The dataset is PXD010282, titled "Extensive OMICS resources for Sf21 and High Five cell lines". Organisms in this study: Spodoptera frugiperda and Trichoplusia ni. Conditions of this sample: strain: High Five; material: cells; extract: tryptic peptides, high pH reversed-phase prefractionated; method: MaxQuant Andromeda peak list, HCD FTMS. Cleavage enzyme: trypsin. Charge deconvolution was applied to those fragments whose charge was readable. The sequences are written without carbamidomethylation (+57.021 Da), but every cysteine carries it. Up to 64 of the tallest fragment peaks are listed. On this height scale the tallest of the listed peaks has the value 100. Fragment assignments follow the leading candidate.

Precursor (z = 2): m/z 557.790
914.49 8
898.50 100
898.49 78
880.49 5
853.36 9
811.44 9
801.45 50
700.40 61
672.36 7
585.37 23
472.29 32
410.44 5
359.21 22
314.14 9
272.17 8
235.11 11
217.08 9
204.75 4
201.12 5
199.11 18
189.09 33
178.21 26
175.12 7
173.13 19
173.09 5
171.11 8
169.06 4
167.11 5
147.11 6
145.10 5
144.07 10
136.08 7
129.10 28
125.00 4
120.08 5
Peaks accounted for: 171.11 [int TP-CO]; 173.13 [int LS-CO]; 175.12 [y1]; 189.09 [a2]; 199.11 [int TP]; 201.12 [int LS]; 217.08 [b2]; 272.17 [y2]; 314.14 [b3]; 359.21 [y3]; 472.29 [y4]; 585.37 [y5]; 700.40 [y6]; 801.45 [y7]; 880.49 [y8-H2O]; 898.50 [y8]
Best candidate: DTPTDLLSPR (prob. 0.99)
Modifications: none
Calculated mass: 1113.5666 Da
Intensity explained: 64%
Cleavages seen: 8 of 9
Neutral mass: 1113.565 Da